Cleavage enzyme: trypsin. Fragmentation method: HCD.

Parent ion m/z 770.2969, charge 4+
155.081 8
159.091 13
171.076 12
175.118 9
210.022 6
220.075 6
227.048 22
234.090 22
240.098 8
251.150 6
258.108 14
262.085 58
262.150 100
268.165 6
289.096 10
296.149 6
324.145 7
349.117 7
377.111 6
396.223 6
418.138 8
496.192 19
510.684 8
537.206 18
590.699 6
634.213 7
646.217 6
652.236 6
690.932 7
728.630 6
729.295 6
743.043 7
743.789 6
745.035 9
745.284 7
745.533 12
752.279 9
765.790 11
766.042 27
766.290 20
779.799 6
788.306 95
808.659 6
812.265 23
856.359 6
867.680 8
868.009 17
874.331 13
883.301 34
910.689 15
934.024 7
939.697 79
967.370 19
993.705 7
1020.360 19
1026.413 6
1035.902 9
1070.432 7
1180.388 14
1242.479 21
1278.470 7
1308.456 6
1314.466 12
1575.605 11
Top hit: TC[Carbamidomethyl]SEC[Carbamidomethyl]QELHWGDPGLQC[Carbamidomethyl]HAC[Carbamidomethyl]DC[Carbamidomethyl]DSR (very strong)
Chemical formula: C120H180N40O46S5
Precursor mass error: +0.2 ppm
Measured neutral mass: 3077.158 Da
Order not shown by the fragments: C5-E7, G11-D12, P13-L15, C22-D23
Peak annotations:
155.081 8 internal PG
159.091 13 imm W
171.076 12 n/a
175.118 9 y1
210.022 6 n/a
220.075 6 n/a
227.048 22 n/a
234.090 22 a2
240.098 8 internal QE-H2O
251.150 6 internal LH
258.108 14 internal QE
262.085 58 b2
262.150 100 y2
268.165 6 internal PGL
289.096 10 internal C[Carbamidomethyl]Q
296.149 6 internal HW-CO
324.145 7 internal HW
349.117 7 b3
377.111 6 internal C[Carbamidomethyl]SE
396.223 6 internal PGLQ
418.138 8 internal EC[Carbamidomethyl]Q
496.192 19 internal HWGD
510.684 8 y8(2+)
537.206 18 y4
590.699 6 y9(2+)
634.213 7 n/a
646.217 6 y10-NH3(2+)
652.236 6 y5
690.932 7 y17(3+)
728.630 6 y18(3+)
729.295 6 n/a
743.043 7 n/a
743.789 6 n/a
745.035 9 y24(4+)
745.284 7 y24(4+)+i
745.533 12 y24(4+)+2i
752.279 9 b12(2+)
765.790 11 precursor-H2O(4+)
766.042 27 precursor-NH3(4+)
766.290 20 precursor-NH3(4+)+i
779.799 6 y13-NH3(2+)
788.306 95 y13(2+)
808.659 6 n/a
812.265 23 y6
856.359 6 n/a
867.680 8 y21(3+)
868.009 17 y21(3+)+i
874.331 13 y15(2+)
883.301 34 y7
910.689 15 y22(3+)
934.024 7 n/a
939.697 79 n/a
967.370 19 y16(2+)
993.705 7 n/a
1020.360 19 y8
1026.413 6 n/a
1035.902 9 y17(2+)
1070.432 7 n/a
1180.388 14 y9
1242.479 21 n/a
1278.470 7 n/a
1308.456 6 y10
1314.466 12 n/a
1575.605 11 y13